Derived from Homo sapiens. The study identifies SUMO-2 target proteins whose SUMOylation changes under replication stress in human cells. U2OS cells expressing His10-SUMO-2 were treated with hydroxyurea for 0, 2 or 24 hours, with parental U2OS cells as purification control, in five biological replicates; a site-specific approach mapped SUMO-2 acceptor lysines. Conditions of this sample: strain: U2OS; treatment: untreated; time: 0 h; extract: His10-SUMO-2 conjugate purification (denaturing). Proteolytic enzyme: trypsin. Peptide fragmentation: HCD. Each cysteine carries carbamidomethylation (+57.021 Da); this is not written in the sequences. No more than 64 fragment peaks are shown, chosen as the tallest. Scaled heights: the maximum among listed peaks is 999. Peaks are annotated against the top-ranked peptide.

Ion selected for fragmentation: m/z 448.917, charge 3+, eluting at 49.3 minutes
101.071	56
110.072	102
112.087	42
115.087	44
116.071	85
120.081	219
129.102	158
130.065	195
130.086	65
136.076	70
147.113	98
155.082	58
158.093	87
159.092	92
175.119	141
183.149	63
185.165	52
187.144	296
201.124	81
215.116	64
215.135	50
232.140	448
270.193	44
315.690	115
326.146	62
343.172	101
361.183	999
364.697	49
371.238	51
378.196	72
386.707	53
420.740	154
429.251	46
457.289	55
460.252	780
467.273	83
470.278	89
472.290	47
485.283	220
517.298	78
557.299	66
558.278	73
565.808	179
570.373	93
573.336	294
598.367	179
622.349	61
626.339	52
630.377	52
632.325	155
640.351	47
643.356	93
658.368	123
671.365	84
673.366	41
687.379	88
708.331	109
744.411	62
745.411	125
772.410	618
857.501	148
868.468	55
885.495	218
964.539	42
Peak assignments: [(175.119, "y1 +R"), (232.140, "y2 +G"), (361.183, "y3 +E"), (460.252, "y4 +V"), (573.336, "y5 +L"), (687.379, "y6 +N"), (565.808, "y9^2 +RTW"), (622.349, "y10^2 +L"), (371.238, "b3 +TLR"), (472.290, "b4 +T"), (658.368, "b5 +W"), (772.410, "b6 +N"), (386.707, "b6^2"), (885.495, "b7 +L"), (158.093, "y1-NH3"), (215.116, "y2-NH3"), (343.172, "y3-H2O"), (640.351, "b5-H2O"), (378.196, "b6-NH3^2"), (868.468, "b7-NH3"), (187.144, "a2"), (630.377, "a5"), (744.411, "a6"), (857.501, "a7"), (270.193, "LR internal"), (558.278, "RTWN internal"), (112.087, "immonium R-NH3"), (159.092, "immonium W")]
Proposed sequence: TLRTWNLVEGR (confident, 99%)
Elemental formula: C59H97N19O17
Calculated monoisotopic mass: 1343.7310 Da
Cleavages seen: 10 of 10